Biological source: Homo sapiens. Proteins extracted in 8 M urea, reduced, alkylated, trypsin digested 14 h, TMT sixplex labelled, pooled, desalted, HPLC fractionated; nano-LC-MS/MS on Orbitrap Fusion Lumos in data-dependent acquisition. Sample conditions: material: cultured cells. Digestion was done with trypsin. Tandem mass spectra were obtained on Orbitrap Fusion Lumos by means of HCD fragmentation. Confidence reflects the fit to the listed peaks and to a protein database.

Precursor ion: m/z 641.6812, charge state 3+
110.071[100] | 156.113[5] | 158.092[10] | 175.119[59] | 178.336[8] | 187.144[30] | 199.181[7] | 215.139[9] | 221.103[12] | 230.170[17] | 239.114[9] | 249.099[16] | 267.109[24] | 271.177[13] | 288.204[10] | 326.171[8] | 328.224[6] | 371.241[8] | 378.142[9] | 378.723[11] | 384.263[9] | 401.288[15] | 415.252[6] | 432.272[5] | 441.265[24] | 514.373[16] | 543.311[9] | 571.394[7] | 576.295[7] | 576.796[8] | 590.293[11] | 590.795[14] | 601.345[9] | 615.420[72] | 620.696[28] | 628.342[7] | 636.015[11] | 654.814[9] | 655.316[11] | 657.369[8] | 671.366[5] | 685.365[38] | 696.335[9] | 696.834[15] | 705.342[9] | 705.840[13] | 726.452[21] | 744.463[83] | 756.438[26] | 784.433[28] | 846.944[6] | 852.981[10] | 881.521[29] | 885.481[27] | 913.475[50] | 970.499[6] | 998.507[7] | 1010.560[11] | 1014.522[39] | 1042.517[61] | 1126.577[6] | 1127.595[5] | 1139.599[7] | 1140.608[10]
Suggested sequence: TLREQGVEEHETLLLR - 99%
Modified residues: none
Monoisotopic mass: 1922.0221 Da
Error: -0.2 ppm
Share of listed intensity explained: 82%
Bond coverage: 13 of 15
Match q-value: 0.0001
Source protein: Talin-1 (TLN1, Q9Y490)
Observed mass: 1922.022 Da
Identified fragments: 110.07 (imm. H) | 744.46 (y(6)) | 615.42 (y(5)) | 1042.52 (b(9)) | 175.12 (y(1)) | 913.48 (b(8)) | 1014.52 (a(9)) | 685.37 (b(6)) | 187.14 (a(2)) | 881.52 (y(7)) | 784.43 (b(7)) | 885.48 (a(8)) | 756.44 (a(7)) | 267.11 (EH internal) | 441.27 (y(7)++) | 726.45 (y(6)-H2O) | 249.10 (EH-H2O internal) | 514.37 (y(4)) | 696.83 (b(12)-H2O++ 13C) | 401.29 (y(3)) | 590.80 (b(10)++ 13C) | 271.18 (y(2)-NH3) | 705.84 (b(12)++ 13C) | 655.32 (b(11)++ 13C) | 1010.56 (y(8)) | 590.29 (b(10)++) | 288.20 (y(2)) | 158.09 (y(1)-NH3) | 1140.61 (y(9) 13C) | 696.34 (b(12)-H2O++) | 239.11 (EH-CO internal) | 215.14 (b(2)) | 705.34 (b(12)++) | 654.81 (b(11)++) | 384.26 (y(3)-NH3) | 657.37 (a(6)) | 371.24 (b(3)) | 1139.60 (y(9)) | 628.34 (b(5)) | 328.22 (TLL internal)